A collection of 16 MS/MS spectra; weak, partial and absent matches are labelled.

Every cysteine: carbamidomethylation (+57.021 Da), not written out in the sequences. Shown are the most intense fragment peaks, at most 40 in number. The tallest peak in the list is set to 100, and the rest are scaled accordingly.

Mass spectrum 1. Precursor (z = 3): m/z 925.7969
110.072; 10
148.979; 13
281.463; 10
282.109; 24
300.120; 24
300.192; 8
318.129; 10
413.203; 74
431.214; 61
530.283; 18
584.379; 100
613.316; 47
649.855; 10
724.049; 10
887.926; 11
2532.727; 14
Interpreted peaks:
- 584.379: y5
- 887.926: y16^2+
- 318.129: b3
- 431.214: b4
- 530.283: b5
- 300.120: b3-H2O
- 413.203: b4-H2O
- 613.316: b6-H2O
- 300.192: SLV internal
- 110.072: Imm-H
Call: [Acetyl]-STSLVTLASVLASDCTHYAGDPNLLK (60%)

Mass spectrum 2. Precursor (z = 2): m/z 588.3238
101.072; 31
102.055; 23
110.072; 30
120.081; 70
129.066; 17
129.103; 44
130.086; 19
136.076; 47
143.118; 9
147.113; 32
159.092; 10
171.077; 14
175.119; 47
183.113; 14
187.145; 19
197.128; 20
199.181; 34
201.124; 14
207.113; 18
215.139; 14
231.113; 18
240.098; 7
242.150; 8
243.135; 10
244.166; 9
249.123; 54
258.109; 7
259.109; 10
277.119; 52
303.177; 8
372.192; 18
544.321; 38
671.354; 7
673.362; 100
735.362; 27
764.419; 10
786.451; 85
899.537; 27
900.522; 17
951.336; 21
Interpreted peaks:
- 175.119: y1
- 303.177: y2
- 544.321: y4
- 673.362: y5
- 786.451: y6
- 899.537: y7
- 277.119: b2
- 259.109: b2-H2O
- 372.192: b3-H2O
- 102.055: a1
- 249.123: a2
- 215.139: LE-CO internal
- 240.098: EQ-H2O internal
- 242.150: QL internal
- 243.135: LE internal
- 258.109: EQ internal
- 101.072: Imm-Q
- 120.081: Imm-F
Call: EFLLEQLQR (99%)
Formula: C53H86N14O16 | Protein: DNA topoisomerase 2 (Tb11.01.3390, Q383C4) | Organism: Trypanosoma brucei

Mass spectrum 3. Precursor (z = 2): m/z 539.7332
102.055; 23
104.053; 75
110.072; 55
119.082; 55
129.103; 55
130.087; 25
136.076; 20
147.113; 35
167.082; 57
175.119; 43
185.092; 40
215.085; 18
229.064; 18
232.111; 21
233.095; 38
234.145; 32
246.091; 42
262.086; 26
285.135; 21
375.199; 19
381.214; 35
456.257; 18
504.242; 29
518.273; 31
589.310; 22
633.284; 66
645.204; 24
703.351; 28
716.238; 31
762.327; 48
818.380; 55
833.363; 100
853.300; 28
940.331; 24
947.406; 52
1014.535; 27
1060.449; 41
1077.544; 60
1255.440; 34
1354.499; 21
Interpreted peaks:
- 147.113: y1
- 234.145: y2
- 381.214: y3
- 518.273: y4
- 589.310: y5
- 703.351: y6
- 818.380: y7
- 129.103: y1-H2O
- 130.087: y1-NH3
- 102.055: a1
- 233.095: a2
- 104.053: Imm-M
- 110.072: Imm-H
Call: EMDNAHFSK (99%)
Formula: C45H67N13O16S | Protein: P25-alpha (Tb04.2H8.1370, D6XFL0) | Organism: Trypanosoma brucei

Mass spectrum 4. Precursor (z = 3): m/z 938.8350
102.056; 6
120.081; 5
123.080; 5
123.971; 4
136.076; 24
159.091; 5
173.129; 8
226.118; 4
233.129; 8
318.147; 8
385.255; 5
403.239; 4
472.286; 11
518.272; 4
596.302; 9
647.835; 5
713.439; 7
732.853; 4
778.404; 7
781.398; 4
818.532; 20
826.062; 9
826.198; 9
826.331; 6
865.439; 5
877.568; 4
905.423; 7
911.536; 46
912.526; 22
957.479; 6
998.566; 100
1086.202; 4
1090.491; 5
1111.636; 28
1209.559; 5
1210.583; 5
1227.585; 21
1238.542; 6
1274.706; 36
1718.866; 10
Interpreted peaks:
- 385.255: y3
- 472.286: y4
- 713.439: y6
- 911.536: y8
- 998.566: y9
- 1111.636: y10
- 1274.706: y11
- 778.404: b8-H2O
- 865.439: b9-H2O
- 173.129: a2
- 596.302: PGIQAE internal
- 102.056: Imm-E
- 136.076: Imm-Y
Call: TVPGIQAESISAGDTIYISPTQISPLR (90%)
Formula: C124H204N32O42 | Protein: H/ACA ribonucleoprotein complex subunit (Tb04.5D20.620, Q57US8) | Organism: Trypanosoma brucei

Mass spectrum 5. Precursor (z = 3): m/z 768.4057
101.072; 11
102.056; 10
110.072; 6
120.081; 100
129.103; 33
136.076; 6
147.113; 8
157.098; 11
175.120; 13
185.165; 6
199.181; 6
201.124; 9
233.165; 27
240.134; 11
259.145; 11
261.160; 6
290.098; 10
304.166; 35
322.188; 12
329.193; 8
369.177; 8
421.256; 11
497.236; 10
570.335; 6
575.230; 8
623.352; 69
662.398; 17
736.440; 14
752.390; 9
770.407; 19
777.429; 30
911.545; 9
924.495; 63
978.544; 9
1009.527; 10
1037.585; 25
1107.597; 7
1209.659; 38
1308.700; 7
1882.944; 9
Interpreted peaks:
- 175.120: y1
- 322.188: y2
- 421.256: y3
- 662.398: y5
- 777.429: y6
- 924.495: y7
- 1037.585: y8
- 770.407: b7
- 1009.527: b10
- 1882.944: b17
- 240.134: b2-H2O
- 752.390: b7-H2O
- 102.056: a1
- 233.165: LF-CO internal
- 261.160: LF internal
- 369.177: PAAE internal
- 497.236: PAAEQ internal
- 101.072: Imm-Q
- 120.081: Imm-F
Call: EKGQVEVPAAEQLFDQIVFR (90%)
Formula: C104H163N27O32 | Protein: Uncharacterized protein (Tb11.03.0530, Q387J6) | Organism: Trypanosoma brucei

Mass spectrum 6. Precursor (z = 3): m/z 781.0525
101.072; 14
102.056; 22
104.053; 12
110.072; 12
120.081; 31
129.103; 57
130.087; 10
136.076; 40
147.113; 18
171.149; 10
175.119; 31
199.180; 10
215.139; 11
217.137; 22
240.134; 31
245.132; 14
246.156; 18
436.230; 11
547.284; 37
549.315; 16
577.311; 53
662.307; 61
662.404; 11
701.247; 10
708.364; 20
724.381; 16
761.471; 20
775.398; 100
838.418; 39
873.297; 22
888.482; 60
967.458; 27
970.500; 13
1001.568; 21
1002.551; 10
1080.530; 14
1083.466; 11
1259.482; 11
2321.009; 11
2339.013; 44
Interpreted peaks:
- 175.119: y1
- 246.156: y2
- 547.284: y5
- 662.307: y6
- 775.398: y7
- 888.482: y8
- 1001.568: y9
- 436.230: y8-NH3^2+
- 240.134: b2-H2O
- 708.364: b6-H2O
- 102.056: a1
- 101.072: Imm-Q
Call: EKPELEQDNEQLILDTAEAR (90%)
Formula: C98H161N27O39 | Protein: Dynein heavy chain, putative (Tb08.28L1.260, Q57YY8) | Organism: Trypanosoma brucei

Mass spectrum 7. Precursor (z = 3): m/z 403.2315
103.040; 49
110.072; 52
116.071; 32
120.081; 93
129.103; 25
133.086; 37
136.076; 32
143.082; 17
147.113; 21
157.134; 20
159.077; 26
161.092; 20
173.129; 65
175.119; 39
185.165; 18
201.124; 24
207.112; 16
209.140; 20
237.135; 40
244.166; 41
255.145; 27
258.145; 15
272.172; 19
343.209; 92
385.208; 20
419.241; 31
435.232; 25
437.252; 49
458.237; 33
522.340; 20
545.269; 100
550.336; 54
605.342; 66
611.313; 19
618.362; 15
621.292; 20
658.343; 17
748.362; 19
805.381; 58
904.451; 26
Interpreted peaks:
- 175.119: y1
- 272.172: y2
- 343.209: y3
- 458.237: y4
- 545.269: y5
- 237.135: b2
- 437.252: b4
- 550.336: b5
- 255.145: y2-NH3
- 419.241: b4-H2O
- 209.140: a2
- 522.340: a5
- 173.129: SL-CO internal
- 201.124: SL internal
- 110.072: Imm-H
Call: HVSLLLSDAPR (99%)
Formula: C53H90N16O16 | Protein: Paraflagellar rod component (Tb08.30K1.530, Q57TU7) | Organism: Trypanosoma brucei

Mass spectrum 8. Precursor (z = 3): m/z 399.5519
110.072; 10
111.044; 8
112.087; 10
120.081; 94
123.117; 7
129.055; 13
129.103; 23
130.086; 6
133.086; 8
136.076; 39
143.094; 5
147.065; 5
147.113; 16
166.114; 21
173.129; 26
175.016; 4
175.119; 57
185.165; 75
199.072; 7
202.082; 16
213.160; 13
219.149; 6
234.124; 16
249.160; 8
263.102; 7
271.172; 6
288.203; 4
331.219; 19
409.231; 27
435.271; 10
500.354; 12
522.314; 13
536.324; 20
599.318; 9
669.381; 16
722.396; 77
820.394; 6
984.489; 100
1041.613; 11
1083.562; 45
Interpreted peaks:
- 175.119: y1
- 331.219: y2
- 166.114: y2^2+
- 722.396: y5
- 984.489: y7
- 1083.562: y8
- 213.160: b2
- 820.394: y6-NH3
- 185.165: a2
- 263.102: FD internal
- 112.087: Imm-R-NH3
- 120.081: Imm-F
- 136.076: Imm-Y
Call: LVFDYIDRR (99%)
Formula: C55H85N15O15 | Protein: Uncharacterized protein (Tb11.02.0220, Q386P8) | Organism: Trypanosoma brucei

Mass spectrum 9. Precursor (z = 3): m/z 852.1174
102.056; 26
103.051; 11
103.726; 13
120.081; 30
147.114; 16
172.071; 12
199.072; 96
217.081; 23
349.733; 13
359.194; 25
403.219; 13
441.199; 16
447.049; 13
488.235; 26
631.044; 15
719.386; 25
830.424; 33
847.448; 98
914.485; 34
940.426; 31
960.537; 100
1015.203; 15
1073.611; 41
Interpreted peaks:
- 147.114: y1
- 719.386: y6
- 847.448: y7
- 960.537: y8
- 1073.611: y9
- 441.199: b4
- 940.426: b9
- 359.194: y3-H2O
- 488.235: y4-NH3
- 830.424: y7-NH3
- 172.071: GN internal
- 199.072: SE-H2O internal
- 217.081: SE internal
- 102.056: Imm-E
Call: [Gln->pyro-Glu]-QLSESQGNLIDDVVLIQTLQETK (90%)
Formula: C110H184N28O41 | Protein: Dynein heavy chain, putative (Tb03.27F10.490, Q57WX6) | Organism: Trypanosoma brucei

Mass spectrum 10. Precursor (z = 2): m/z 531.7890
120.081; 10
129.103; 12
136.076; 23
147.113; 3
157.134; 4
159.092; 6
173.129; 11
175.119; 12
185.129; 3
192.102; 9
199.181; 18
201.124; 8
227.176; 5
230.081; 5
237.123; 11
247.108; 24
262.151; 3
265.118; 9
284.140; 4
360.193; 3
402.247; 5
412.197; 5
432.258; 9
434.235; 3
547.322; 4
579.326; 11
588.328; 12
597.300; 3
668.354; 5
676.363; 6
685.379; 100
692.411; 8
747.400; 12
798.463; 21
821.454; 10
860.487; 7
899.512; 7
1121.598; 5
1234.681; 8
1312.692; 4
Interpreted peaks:
- 175.119: y1
- 402.247: y3
- 588.328: y4
- 685.379: y5
- 798.463: y6
- 899.512: y7
- 265.118: b2
- 668.354: y5-NH3
- 247.108: b2-H2O
- 360.193: b3-H2O
- 237.123: a2
- 284.140: PW internal
- 412.197: PWQ internal
- 136.076: Imm-Y
- 159.092: Imm-W
Call: YTLPWQVR (99%)
Formula: C51H75N13O12 | Protein: Immunodominant antigen, putative (Tb07.5F10.700, Q57UM8) | Organism: Trypanosoma brucei

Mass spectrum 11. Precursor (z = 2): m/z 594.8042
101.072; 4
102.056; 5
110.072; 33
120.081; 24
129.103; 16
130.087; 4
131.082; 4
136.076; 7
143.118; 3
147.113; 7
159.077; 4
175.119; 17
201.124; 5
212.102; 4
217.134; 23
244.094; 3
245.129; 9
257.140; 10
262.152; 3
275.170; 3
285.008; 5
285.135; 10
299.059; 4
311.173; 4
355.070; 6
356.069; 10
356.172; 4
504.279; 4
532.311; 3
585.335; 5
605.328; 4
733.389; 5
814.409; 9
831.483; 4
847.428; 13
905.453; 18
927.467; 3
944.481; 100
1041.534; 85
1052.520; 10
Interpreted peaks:
- 175.119: y1
- 504.279: y4
- 605.328: y5
- 733.389: y6
- 847.428: y7
- 944.481: y8
- 1041.534: y9
- 245.129: b2
- 217.134: a2
- 201.124: SI internal
- 212.102: PN internal
- 101.072: Imm-Q
- 102.056: Imm-E
- 120.081: Imm-F
Call: FPPNQTSIER (99%)
Formula: C52H81N15O17 | Protein: Calpain, putative cysteine peptidase, Clan CA, family C2, putative (TB927.1.2120, Q4GZ09) | Organism: Trypanosoma brucei

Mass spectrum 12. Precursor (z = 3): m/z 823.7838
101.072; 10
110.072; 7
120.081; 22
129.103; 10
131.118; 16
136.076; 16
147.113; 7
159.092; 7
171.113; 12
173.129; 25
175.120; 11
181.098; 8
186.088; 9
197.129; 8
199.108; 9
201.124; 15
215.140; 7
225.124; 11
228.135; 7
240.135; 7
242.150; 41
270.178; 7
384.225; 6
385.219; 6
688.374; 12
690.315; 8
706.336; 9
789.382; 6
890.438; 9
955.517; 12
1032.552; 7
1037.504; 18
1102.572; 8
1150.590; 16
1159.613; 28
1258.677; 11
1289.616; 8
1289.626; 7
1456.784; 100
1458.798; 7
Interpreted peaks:
- 147.113: y1
- 385.219: y3
- 955.517: y8
- 1159.613: y10
- 1258.677: y11
- 1456.784: y13
- 242.150: b2
- 129.103: y1-H2O
- 225.124: b2-NH3
- 171.113: LG internal
- 173.129: VT-CO internal
- 181.098: PT-H2O internal
- 197.129: VP internal
- 199.108: PT internal
- 201.124: VT internal
- 215.140: TL internal
- 228.135: NL internal
- 384.225: LGNV internal
- 101.072: Imm-Q
- 110.072: Imm-H
- 120.081: Imm-F
Call: LQLGNVTSTVPTVGFNLETLTHK (90%)
Formula: C110H181N29O35 | Protein: ADP-ribosylation factor, putative (Tb07.2F2.550, Q57VI8) | Organism: Trypanosoma brucei

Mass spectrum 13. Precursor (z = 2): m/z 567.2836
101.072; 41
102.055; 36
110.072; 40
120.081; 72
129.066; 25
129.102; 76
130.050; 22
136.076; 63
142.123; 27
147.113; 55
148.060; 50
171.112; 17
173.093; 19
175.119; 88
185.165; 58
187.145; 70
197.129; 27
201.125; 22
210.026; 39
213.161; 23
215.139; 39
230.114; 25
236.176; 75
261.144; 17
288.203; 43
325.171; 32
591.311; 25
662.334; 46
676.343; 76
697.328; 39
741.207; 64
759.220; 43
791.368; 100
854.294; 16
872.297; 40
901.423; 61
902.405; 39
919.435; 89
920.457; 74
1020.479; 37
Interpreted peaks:
- 175.119: y1
- 288.203: y2
- 662.334: y5
- 791.368: y6
- 919.435: y7
- 1020.479: y8
- 215.139: b2
- 901.423: y7-H2O
- 902.405: y7-NH3
- 197.129: b2-H2O
- 187.145: a2
- 101.072: Imm-Q
- 102.055: Imm-E
Call: LTQENEMLR (99%)
Formula: C46H80N14O17S | Protein: Centromere protein J C-terminal domain-containing protein (Tb11.02.0810, Q386I1) | Organism: Trypanosoma brucei

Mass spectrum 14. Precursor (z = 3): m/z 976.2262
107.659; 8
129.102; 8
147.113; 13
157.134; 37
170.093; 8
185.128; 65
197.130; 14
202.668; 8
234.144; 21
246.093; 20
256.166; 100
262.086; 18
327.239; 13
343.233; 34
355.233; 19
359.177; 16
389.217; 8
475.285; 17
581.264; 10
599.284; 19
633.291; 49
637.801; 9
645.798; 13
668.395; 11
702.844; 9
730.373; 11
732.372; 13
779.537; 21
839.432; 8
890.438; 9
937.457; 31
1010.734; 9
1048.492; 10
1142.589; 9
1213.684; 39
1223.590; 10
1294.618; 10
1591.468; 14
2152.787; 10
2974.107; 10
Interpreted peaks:
- 147.113: y1
- 343.233: y3
- 779.537: y7
- 185.128: b2
- 256.166: b3
- 355.233: b4
- 129.102: y1-H2O
- 157.134: a2
- 327.239: a4
Call: AIAVFPVQLTILDDAIHNTDPIILPVK (60%)

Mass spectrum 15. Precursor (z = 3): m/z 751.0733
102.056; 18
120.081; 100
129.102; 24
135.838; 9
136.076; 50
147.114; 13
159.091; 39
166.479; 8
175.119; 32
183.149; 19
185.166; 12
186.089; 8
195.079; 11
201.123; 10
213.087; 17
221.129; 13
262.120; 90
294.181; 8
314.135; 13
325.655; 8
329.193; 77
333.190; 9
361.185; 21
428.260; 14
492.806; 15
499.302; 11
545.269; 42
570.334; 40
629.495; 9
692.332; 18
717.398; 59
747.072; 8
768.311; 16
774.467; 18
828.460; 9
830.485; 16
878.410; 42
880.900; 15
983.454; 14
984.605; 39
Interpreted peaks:
- 147.114: y1
- 774.467: y8
- 984.605: y10
- 492.806: y10^2+
- 262.120: b2
- 361.185: b3
- 129.102: y1-H2O
- 201.123: y4-NH3^2+
- 333.190: a3
- 102.056: Imm-E
- 120.081: Imm-F
Call: FNVVFNNTETTPLTVVGVATK (90%)
Formula: C102H163N25O32 | Protein: Abnormal spindle-like microcephaly-associated protein ASH domain-containing protein (Tb06.3D8.330, Q583U1) | Organism: Trypanosoma brucei

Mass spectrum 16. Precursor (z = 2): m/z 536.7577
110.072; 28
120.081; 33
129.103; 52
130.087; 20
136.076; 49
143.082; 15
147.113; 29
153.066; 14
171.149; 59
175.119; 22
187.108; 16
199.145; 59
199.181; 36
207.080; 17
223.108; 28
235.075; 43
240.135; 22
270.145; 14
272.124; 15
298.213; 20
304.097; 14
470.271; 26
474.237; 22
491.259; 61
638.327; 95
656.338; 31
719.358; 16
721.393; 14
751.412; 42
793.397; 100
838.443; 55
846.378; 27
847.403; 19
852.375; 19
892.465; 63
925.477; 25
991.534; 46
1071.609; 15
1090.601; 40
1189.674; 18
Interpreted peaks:
- 175.119: y1
- 491.259: y5
- 638.327: y6
- 751.412: y7
- 838.443: y8
- 925.477: y9
- 235.075: b2
- 474.237: y5-NH3
- 304.097: b3-H2O
- 207.080: a2
- 120.081: Imm-F
Call: M[Oxidation]SSLFSGATR (99%)
Formula: C44H73N13O16S | Protein: GRAM domain-containing protein (Tb09.160.5200, Q38EN1) | Organism: Trypanosoma brucei

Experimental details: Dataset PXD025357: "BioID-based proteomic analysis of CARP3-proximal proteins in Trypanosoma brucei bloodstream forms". Source species: Trypanosoma brucei. The study asks which proteins lie close to the flagellar tip protein CARP3, which is needed for social motility and tsetse fly salivary gland colonization in Trypanosoma brucei. The digestion used trypsin. The mass spectrometer used for acquisition was Q Exactive. Charge deconvolution was applied to those fragments whose charge was readable.